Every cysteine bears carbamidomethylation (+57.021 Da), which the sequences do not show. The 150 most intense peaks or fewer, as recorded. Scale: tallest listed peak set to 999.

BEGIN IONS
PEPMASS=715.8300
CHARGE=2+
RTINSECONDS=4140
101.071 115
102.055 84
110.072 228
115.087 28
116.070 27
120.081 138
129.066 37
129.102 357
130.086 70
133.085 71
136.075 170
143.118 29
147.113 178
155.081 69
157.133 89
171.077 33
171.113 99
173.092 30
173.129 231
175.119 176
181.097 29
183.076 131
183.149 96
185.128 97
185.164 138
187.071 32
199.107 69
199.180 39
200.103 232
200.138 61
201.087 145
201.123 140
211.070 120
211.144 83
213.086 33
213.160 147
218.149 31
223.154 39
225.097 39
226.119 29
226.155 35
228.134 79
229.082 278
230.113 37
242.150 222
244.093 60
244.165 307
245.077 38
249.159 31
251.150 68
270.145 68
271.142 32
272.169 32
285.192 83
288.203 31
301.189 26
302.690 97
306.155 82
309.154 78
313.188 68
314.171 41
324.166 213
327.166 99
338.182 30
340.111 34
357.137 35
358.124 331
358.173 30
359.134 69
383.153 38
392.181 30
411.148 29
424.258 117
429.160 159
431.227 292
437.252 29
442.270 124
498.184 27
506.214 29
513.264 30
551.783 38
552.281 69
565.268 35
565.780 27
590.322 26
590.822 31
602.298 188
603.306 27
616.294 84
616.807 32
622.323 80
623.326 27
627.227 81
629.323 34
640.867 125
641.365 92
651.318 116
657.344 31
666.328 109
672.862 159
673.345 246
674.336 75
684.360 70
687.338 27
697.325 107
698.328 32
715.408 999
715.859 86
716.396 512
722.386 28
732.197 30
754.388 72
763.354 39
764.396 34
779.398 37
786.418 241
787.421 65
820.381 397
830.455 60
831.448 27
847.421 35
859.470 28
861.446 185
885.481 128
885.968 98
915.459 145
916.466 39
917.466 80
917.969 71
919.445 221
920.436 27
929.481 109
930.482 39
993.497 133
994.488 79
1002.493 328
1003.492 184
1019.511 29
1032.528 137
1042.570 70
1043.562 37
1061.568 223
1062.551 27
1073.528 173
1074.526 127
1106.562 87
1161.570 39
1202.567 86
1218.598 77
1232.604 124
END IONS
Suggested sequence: [Acetyl]-ADEASELACPTPK - high
Elemental formula: C59H95N15O24S
Theoretical neutral mass: 1429.6395 Da
Precursor error: +4.1 ppm
Cleavages seen: 9 of 12
Protein match: Fatty acid synthase (FASN, P49327)
Neutral mass: 1429.645 Da
Interpreted peaks:
129.102	y1-H2O
358.124	b3
1002.493	y9
244.165	y2
229.082	b2
786.418	y7
602.298	y5
1003.492	y9 iso1
147.113	y1
1073.528	y10
429.160	b4
201.087	a2
915.459	y8
1074.526	y10 iso1
442.270	y4
211.070	b2-H2O
424.258	y4-H2O
1202.567	y11
102.055	Imm-E
627.227	b6-H2O
130.086	y1-NH3
787.421	y7 iso1
314.171	internal ELA
916.466	y8 iso1
226.155	y2-H2O
340.111	b3-H2O
411.148	b4-H2O
498.184	b5-H2O
603.306	y5 iso1

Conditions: The biological source of the sample is Homo sapiens. Sample conditions: strain: OVISE; material: cultured cells; genotype: ARID1A mutant with tet-inducible wild-type ARID1A; treatment: vehicle (DMSO); time: 96 h; medium: RPMI 1640 with 10% fetal calf serum. The digestion used trypsin. For these spectra the fragmentation method was HCD.